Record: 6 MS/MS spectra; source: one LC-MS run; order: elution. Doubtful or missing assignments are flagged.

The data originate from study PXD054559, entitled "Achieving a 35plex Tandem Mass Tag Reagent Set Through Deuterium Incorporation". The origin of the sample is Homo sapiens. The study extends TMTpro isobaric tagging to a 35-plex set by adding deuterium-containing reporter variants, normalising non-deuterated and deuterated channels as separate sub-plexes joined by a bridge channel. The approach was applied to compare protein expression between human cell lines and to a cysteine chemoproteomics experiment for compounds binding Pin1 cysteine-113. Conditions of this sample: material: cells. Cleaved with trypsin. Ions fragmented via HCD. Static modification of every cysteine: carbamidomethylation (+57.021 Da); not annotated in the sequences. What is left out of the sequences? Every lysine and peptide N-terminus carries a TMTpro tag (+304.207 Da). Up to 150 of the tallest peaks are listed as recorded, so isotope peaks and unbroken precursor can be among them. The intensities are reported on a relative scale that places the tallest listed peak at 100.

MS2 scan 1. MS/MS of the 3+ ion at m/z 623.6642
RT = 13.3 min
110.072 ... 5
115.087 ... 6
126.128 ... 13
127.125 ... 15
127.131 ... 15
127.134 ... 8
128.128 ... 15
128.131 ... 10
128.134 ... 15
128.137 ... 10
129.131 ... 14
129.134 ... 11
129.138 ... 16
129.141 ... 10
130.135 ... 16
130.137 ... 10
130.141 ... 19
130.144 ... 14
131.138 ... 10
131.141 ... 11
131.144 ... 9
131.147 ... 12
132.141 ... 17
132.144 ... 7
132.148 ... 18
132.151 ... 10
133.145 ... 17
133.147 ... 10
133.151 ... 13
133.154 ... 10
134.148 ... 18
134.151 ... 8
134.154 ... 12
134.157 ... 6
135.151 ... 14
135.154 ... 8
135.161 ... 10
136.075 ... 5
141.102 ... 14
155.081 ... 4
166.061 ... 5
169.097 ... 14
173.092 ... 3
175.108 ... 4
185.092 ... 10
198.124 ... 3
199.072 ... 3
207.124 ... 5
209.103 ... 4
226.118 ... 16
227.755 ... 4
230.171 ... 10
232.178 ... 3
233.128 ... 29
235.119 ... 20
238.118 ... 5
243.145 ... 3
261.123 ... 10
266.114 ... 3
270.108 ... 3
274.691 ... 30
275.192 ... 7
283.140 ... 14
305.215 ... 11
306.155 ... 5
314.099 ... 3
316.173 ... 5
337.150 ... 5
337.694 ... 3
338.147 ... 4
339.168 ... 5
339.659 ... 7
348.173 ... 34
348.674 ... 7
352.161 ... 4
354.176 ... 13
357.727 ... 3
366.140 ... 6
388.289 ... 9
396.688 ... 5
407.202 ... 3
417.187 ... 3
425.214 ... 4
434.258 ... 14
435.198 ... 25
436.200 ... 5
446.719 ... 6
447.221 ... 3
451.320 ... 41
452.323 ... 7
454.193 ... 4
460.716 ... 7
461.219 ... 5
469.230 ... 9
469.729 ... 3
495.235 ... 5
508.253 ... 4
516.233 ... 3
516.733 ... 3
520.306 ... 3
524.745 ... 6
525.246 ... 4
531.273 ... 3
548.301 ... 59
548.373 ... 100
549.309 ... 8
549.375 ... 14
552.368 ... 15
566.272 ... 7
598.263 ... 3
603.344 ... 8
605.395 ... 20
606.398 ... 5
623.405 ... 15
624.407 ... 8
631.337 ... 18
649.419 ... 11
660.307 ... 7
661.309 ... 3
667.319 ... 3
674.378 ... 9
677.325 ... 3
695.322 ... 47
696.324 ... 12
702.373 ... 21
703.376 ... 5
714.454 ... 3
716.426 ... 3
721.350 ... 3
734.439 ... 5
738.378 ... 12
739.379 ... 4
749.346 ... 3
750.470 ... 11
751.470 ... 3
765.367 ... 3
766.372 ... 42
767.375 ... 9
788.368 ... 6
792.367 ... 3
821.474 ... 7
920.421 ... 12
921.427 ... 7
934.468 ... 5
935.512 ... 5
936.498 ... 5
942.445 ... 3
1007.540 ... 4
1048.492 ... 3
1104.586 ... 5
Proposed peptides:
* ENM[Oxidation]APANSE[Dehydrated]ATK | 35%
* ENM[Oxidation]APANSEAT[Dehydrated]K | 15%
Localization is not certain.
Identified fragments, taking the likeliest candidate: 451.320 y1; 552.368 y2; 734.439 y4; 821.474 y5; 935.512 y6; 434.258 b1; 548.301 b2; 766.372 b4; 934.468 b6; 605.395 y3-H2O; 716.426 y4-H2O; 531.273 b2-NH3; 631.337 b3-CH4SO; 677.325 b3-H2O; 702.373 b4-CH4SO; 749.346 b4-NH3; 520.306 a2; 738.378 a4; 270.108 SE[Dehydrated]A internal; 283.140 PAN internal; 354.176 APAN internal; 305.215 cleaved tag; 126.128 reporter; 127.125 reporter; 127.131 reporter; 127.134 reporter; 128.128 reporter; 128.131 reporter; 128.134 reporter; 128.137 reporter; 129.131 reporter; 129.134 reporter; 129.138 reporter; 129.141 reporter; 130.135 reporter; 130.137 reporter; 130.141 reporter; 130.144 reporter; 131.138 reporter; 131.141 reporter; 131.144 reporter; 131.147 reporter; 132.141 reporter; 132.144 reporter; 132.148 reporter; 132.151 reporter; 133.145 reporter; 133.147 reporter; 133.151 reporter; 133.154 reporter; 134.148 reporter; 134.151 reporter; 134.154 reporter; 134.157 reporter; 135.151 reporter; 135.154 reporter; 135.161 reporter; 452.323 y1 isotope; 549.309 b2 isotope; 606.398 y3-H2O isotope; 703.376 b4-CH4SO isotope; 739.379 a4 isotope; 767.375 b4 isotope

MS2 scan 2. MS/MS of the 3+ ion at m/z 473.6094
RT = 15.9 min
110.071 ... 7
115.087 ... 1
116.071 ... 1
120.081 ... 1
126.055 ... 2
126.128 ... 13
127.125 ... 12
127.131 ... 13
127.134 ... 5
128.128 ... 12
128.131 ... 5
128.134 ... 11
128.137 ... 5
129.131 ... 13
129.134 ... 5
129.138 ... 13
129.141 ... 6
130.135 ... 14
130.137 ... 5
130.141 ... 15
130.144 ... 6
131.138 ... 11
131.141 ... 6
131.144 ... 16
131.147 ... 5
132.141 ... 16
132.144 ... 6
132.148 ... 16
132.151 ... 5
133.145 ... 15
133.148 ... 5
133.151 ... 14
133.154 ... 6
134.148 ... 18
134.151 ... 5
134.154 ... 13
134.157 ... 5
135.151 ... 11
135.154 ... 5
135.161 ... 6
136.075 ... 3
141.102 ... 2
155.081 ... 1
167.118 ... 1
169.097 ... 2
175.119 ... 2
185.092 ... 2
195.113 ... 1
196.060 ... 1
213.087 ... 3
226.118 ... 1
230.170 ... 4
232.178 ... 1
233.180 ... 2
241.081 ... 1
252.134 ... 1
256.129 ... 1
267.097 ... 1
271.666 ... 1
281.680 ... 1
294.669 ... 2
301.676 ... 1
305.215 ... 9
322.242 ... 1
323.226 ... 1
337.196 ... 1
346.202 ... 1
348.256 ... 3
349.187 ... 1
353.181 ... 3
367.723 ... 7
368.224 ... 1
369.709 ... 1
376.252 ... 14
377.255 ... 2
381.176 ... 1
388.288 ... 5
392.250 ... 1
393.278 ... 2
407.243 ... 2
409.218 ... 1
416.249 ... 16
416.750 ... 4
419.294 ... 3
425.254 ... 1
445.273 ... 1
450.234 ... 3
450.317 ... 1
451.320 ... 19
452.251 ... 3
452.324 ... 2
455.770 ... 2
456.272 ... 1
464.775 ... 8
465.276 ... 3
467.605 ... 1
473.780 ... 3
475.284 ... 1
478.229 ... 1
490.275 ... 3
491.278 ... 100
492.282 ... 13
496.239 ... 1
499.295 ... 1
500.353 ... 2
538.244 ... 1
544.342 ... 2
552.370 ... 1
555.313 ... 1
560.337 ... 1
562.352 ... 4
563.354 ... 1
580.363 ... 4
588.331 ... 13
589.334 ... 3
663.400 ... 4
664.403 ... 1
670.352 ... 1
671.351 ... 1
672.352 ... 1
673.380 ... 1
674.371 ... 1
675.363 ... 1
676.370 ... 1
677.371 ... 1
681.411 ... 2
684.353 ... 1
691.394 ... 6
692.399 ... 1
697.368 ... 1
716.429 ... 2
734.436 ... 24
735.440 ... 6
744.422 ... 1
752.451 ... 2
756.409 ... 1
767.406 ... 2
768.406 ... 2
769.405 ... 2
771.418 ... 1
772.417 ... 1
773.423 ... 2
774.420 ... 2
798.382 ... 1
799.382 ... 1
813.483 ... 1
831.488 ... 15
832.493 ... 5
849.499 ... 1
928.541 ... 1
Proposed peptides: unknown

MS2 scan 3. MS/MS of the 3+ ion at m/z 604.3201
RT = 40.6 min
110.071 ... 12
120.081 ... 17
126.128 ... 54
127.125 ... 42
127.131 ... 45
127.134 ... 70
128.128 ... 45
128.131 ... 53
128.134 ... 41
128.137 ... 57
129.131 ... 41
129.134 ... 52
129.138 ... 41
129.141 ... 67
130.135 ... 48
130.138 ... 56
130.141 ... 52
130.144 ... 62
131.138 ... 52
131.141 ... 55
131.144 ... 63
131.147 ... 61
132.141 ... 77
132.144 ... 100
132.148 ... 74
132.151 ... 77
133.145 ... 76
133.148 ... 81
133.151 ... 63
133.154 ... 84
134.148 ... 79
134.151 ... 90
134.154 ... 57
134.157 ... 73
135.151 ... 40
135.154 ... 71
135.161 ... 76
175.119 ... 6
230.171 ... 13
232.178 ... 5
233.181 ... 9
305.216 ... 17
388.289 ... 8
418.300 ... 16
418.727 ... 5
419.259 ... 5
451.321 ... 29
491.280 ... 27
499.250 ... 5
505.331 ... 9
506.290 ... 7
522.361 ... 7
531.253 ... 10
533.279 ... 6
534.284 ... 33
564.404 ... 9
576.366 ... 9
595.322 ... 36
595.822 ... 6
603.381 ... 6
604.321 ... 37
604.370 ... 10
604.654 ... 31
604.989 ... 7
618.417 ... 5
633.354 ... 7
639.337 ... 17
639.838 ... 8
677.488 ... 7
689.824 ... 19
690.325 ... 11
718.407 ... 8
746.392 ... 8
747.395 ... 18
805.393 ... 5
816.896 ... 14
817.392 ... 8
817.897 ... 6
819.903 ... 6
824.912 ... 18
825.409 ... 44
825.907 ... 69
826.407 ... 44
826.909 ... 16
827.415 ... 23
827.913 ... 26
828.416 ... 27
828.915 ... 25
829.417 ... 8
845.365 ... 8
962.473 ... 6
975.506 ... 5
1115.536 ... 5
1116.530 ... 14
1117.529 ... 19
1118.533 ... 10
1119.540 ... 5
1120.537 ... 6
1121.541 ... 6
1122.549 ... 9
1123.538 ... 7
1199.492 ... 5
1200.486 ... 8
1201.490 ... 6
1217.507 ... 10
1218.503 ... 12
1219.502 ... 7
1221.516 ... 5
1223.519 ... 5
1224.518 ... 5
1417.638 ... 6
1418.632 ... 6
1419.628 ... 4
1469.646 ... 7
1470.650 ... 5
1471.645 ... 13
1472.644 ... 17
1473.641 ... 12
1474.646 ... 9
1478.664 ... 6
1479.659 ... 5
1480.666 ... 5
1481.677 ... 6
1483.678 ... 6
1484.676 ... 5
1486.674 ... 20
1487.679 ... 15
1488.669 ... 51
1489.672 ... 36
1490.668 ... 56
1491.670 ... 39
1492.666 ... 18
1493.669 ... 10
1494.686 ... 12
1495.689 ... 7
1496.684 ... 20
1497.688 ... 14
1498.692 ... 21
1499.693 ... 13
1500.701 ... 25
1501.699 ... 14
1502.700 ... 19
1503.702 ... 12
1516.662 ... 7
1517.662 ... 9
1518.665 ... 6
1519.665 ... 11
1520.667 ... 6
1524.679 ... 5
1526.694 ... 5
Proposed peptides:
* NDVNVEFSEK + a sodium ion in place of a proton (+21.982 Da) (site open) | 40%
Identified fragments: 451.321 y1; 639.337 y8++; 419.259 b1; 534.284 b2; 633.354 b3; 747.395 b4; 506.290 a2; 604.321 parent+++; 120.081 immonium F; 305.216 cleaved tag; 126.128 reporter; 127.125 reporter; 127.131 reporter; 127.134 reporter; 128.128 reporter; 128.131 reporter; 128.134 reporter; 128.137 reporter; 129.131 reporter; 129.134 reporter; 129.138 reporter; 129.141 reporter; 130.135 reporter; 130.138 reporter; 130.141 reporter; 130.144 reporter; 131.138 reporter; 131.141 reporter; 131.144 reporter; 131.147 reporter; 132.141 reporter; 132.144 reporter; 132.148 reporter; 132.151 reporter; 133.145 reporter; 133.148 reporter; 133.151 reporter; 133.154 reporter; 134.148 reporter; 134.151 reporter; 134.154 reporter; 134.157 reporter; 135.151 reporter; 135.154 reporter; 135.161 reporter; 604.654 parent+++ isotope; 604.989 parent+++ 2nd isotope; 639.838 y8++ isotope

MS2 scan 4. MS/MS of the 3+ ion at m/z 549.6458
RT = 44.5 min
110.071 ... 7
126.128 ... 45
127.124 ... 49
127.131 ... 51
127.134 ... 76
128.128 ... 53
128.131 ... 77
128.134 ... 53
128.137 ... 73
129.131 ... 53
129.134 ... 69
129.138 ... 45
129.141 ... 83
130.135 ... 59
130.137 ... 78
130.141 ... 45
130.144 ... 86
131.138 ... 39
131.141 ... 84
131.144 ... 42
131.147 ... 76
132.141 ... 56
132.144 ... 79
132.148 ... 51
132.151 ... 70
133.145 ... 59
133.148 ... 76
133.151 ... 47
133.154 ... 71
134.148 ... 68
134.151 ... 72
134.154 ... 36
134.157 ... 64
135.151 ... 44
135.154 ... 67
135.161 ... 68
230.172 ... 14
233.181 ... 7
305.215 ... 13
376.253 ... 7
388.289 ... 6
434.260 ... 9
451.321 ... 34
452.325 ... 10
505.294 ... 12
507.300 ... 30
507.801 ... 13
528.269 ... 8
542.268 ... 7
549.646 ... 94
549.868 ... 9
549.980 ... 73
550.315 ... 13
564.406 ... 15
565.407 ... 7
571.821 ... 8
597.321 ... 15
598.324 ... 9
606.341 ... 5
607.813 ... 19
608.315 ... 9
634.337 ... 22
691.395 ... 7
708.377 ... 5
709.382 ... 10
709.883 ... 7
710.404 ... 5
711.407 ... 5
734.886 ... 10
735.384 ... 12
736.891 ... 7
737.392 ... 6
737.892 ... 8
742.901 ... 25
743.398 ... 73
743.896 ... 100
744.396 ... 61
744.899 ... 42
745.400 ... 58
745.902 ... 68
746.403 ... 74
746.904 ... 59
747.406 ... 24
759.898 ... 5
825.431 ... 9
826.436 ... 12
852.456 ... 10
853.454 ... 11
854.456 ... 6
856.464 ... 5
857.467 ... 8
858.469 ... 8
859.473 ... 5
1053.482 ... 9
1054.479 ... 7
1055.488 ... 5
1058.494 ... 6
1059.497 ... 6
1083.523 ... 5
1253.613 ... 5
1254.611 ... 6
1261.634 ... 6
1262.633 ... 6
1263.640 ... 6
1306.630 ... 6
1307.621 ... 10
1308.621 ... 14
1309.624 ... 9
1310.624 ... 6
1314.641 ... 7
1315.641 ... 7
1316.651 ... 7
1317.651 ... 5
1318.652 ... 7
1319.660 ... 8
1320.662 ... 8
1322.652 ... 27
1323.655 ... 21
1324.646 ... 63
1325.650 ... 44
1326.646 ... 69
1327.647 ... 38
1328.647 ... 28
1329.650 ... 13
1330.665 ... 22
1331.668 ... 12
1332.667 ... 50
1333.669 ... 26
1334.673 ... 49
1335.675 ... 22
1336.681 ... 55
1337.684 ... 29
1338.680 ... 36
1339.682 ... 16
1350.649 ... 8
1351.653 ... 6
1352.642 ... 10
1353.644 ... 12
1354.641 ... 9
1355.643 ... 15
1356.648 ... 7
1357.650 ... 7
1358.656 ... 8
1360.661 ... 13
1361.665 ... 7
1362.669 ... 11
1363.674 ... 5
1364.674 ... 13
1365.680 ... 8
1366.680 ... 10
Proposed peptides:
* AEELGQELK + a sodium ion in place of a proton (+21.982 Da) (site open) | 40%
Identified fragments: 451.321 y1; 564.406 y2; 507.300 y6++; 571.821 y7++; 376.253 b1; 505.294 b2; 634.337 b3; 1083.523 b7; 606.341 a3; 549.646 parent+++; 305.215 cleaved tag; 126.128 reporter; 127.124 reporter; 127.131 reporter; 127.134 reporter; 128.128 reporter; 128.131 reporter; 128.134 reporter; 128.137 reporter; 129.131 reporter; 129.134 reporter; 129.138 reporter; 129.141 reporter; 130.135 reporter; 130.137 reporter; 130.141 reporter; 130.144 reporter; 131.138 reporter; 131.141 reporter; 131.144 reporter; 131.147 reporter; 132.141 reporter; 132.144 reporter; 132.148 reporter; 132.151 reporter; 133.145 reporter; 133.148 reporter; 133.151 reporter; 133.154 reporter; 134.148 reporter; 134.151 reporter; 134.154 reporter; 134.157 reporter; 135.151 reporter; 135.154 reporter; 135.161 reporter; 452.325 y1 isotope; 507.801 y6++ isotope; 549.980 parent+++ isotope; 550.315 parent+++ 2nd isotope; 565.407 y2 isotope

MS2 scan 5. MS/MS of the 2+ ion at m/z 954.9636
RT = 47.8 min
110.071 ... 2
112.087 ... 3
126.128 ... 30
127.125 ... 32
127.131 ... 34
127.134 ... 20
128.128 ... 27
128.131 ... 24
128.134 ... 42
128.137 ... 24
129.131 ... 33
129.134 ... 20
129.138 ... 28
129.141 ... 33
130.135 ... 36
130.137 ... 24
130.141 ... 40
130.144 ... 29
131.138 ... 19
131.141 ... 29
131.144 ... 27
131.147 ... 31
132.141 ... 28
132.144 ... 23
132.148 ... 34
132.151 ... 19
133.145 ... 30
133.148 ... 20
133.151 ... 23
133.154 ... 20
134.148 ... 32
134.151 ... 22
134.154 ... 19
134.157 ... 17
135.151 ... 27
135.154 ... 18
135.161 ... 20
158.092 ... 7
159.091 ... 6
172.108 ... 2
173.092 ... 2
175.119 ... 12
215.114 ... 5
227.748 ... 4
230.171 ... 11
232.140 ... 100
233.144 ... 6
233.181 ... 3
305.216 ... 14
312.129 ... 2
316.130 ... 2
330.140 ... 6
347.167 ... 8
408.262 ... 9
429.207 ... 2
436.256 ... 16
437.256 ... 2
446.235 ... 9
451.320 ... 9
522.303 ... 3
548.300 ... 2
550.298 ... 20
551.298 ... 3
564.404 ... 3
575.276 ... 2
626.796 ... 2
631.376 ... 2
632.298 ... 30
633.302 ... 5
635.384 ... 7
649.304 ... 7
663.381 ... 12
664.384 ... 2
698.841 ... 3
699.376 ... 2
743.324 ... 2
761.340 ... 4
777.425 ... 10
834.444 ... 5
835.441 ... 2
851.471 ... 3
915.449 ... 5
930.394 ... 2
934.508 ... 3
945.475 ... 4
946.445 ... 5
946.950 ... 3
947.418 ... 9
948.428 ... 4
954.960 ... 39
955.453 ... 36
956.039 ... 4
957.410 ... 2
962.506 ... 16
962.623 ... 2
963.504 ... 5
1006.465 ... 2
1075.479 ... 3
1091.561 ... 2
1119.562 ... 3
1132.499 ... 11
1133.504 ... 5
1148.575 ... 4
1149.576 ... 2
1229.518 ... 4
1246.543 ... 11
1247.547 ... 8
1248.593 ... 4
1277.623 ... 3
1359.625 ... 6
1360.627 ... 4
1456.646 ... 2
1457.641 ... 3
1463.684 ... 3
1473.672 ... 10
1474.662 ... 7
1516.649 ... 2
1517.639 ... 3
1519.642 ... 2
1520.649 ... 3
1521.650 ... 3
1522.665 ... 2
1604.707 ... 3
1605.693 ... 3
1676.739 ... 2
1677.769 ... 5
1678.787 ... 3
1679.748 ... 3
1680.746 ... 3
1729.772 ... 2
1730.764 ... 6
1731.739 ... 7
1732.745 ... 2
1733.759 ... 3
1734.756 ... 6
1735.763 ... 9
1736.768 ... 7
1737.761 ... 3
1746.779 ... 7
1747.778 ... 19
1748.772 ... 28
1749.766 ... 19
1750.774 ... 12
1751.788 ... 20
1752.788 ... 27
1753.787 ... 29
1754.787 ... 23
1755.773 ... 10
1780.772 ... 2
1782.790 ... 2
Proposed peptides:
* MNINGQWEGEVN[Deamidated]GR | 99%
Formula: C74[13C]7H126N22[15N]2O27S; Calculated monoisotopic mass: 1907.9121 Da; Precursor error: +0.3 ppm; Matched intensity: 80%; Cleavages seen: 13 of 13
Identified fragments: 175.119 y1; 232.140 y2; 347.167 y3; 446.235 y4; 575.276 y5; 632.298 y6; 761.340 y7; 947.418 y8; 1075.479 y9; 1132.499 y10; 1246.543 y11; 1359.625 y12; 1473.672 y13; 436.256 b1; 550.298 b2; 663.381 b3; 777.425 b4; 834.444 b5; 962.506 b6; 1148.575 b7; 1277.623 b8; 1463.684 b10; 1677.769 b12; 158.092 y1-NH3; 215.114 y2-NH3; 330.140 y3-NH3; 429.207 y4-NH3; 743.324 y7-H2O; 930.394 y8-NH3; 1229.518 y11-NH3; 1456.646 y13-NH3; 945.475 b6-NH3; 408.262 a1; 522.303 a2; 635.384 a3; 934.508 a6; 946.445 parent-NH3++; 954.960 parent++; 316.130 WE internal; 112.087 immonium R-NH3; 159.091 immonium W; 305.216 cleaved tag; 126.128 reporter; 127.125 reporter; 127.131 reporter; 127.134 reporter; 128.128 reporter; 128.131 reporter; 128.134 reporter; 128.137 reporter; 129.131 reporter; 129.134 reporter; 129.138 reporter; 129.141 reporter; 130.135 reporter; 130.137 reporter; 130.141 reporter; 130.144 reporter; 131.138 reporter; 131.141 reporter; 131.144 reporter; 131.147 reporter; 132.141 reporter; 132.144 reporter; 132.148 reporter; 132.151 reporter; 133.145 reporter; 133.148 reporter; 133.151 reporter; 133.154 reporter; 134.148 reporter; 134.151 reporter; 134.154 reporter; 134.157 reporter; 135.151 reporter; 135.154 reporter; 135.161 reporter; 233.144 y2 isotope; 437.256 b1 isotope; 551.298 b2 isotope; 633.302 y6 isotope; 664.384 b3 isotope; 835.441 b5 isotope; 946.950 parent-NH3++ isotope; 948.428 y8 isotope; 955.453 parent++ isotope; 963.504 b6 isotope; 1133.504 y10 isotope; 1149.576 b7 isotope; 1247.547 y11 isotope; 1360.627 y12 isotope; 1457.641 y13-NH3 isotope; 1678.787 b12 isotope

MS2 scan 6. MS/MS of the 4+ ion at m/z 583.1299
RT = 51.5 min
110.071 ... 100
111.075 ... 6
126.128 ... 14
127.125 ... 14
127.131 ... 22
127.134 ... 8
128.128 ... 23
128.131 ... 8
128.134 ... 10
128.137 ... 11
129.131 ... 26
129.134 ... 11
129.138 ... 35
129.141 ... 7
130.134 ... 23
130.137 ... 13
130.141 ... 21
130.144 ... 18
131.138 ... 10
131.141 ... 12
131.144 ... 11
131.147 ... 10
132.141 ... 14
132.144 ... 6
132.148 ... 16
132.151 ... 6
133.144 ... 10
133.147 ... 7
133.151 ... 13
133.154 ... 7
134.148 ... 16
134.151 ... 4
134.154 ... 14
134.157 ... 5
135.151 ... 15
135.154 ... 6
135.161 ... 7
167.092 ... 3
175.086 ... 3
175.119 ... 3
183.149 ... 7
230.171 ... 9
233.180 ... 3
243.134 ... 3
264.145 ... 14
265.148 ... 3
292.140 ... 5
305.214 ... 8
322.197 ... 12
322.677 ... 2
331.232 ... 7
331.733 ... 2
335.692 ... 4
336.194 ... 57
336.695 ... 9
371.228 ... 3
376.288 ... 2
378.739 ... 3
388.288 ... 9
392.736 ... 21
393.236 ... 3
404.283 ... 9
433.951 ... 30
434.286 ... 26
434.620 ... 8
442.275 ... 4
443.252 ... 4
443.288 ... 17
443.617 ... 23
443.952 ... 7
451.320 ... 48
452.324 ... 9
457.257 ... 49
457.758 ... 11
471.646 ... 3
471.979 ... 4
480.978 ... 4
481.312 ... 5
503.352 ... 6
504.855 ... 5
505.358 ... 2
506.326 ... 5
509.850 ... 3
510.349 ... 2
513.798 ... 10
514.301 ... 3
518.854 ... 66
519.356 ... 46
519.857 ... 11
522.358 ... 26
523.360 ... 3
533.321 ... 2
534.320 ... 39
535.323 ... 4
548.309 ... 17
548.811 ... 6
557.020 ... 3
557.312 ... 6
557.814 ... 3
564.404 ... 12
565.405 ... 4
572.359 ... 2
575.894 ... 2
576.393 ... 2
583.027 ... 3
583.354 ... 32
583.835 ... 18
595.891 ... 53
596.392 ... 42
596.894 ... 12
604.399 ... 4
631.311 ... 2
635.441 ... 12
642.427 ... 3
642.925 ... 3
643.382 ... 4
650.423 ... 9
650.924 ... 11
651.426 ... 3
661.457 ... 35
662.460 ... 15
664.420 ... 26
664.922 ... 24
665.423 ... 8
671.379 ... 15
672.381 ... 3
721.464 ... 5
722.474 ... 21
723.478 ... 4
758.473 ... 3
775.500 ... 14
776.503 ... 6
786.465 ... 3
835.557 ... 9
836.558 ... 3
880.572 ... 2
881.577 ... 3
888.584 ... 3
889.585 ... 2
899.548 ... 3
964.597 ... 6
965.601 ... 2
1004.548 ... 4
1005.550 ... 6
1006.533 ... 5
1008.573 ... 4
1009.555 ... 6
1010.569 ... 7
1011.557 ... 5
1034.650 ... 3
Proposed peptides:
* VVTKPGHIINPIK picked at isotope +1 | 99%
Formula: C90[13C]21H189N21[15N]6O25; Calculated monoisotopic mass: 2327.4875 Da; Matched intensity: 60%; Cleavages seen: 11 of 12
Identified fragments: 451.320 y1; 564.404 y2; 661.457 y3; 331.232 y3++; 775.500 y4; 888.584 y5; 404.283 b1; 503.352 b2; 604.399 b3; 518.854 b4++; 595.891 b6++; 664.420 b7++; 480.978 b8+++; 758.473 y4-NH3; 509.850 b4-H2O++; 376.288 a1; 292.140 PGH internal; 110.071 immonium H; 305.214 cleaved tag; 126.128 reporter; 127.125 reporter; 127.131 reporter; 127.134 reporter; 128.128 reporter; 128.131 reporter; 128.134 reporter; 128.137 reporter; 129.131 reporter; 129.134 reporter; 129.138 reporter; 129.141 reporter; 130.134 reporter; 130.137 reporter; 130.141 reporter; 130.144 reporter; 131.138 reporter; 131.141 reporter; 131.144 reporter; 131.147 reporter; 132.141 reporter; 132.144 reporter; 132.148 reporter; 132.151 reporter; 133.144 reporter; 133.147 reporter; 133.151 reporter; 133.154 reporter; 134.148 reporter; 134.151 reporter; 134.154 reporter; 134.157 reporter; 135.151 reporter; 135.154 reporter; 135.161 reporter; 111.075 immonium H isotope; 331.733 y3++ isotope; 452.324 y1 isotope; 481.312 b8+++ isotope; 510.349 b4-H2O++ isotope; 519.356 b4++ isotope; 519.857 b4++ 2nd isotope; 565.405 y2 isotope; 596.392 b6++ isotope; 596.894 b6++ 2nd isotope; 662.460 y3 isotope; 664.922 b7++ isotope; 665.423 b7++ 2nd isotope; 776.503 y4 isotope; 889.585 y5 isotope